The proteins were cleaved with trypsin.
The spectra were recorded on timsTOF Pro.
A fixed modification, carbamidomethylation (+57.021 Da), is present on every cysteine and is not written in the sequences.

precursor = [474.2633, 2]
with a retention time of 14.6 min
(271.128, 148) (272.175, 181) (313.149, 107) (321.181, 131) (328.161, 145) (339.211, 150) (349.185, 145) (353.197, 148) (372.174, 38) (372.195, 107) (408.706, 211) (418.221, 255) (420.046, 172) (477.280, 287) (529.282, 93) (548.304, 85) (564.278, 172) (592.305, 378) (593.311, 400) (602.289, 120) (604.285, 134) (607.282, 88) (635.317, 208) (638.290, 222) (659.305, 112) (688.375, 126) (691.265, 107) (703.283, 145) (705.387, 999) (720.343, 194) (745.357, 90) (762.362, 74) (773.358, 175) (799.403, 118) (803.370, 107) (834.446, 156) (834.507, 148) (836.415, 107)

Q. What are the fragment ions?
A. y3 = 349.185, y4 = 477.280, y5 = 592.305, y6 = 705.387, y6^2 = 353.197, y7 = 834.446, y6-NH3 = 688.375

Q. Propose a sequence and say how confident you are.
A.
- IEIDKSSR, 99%

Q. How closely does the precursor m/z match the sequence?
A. +3.9 ppm, based on a calculated m/z of 474.2615.

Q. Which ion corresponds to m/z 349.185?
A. m/z 349.185 is identified as y3, representing the last 3 residues (SSR), charge 1+.

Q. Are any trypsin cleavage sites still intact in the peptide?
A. Missed cleavage count: 1; located after K5.

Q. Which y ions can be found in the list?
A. y3, y4, y5, y6 and y7.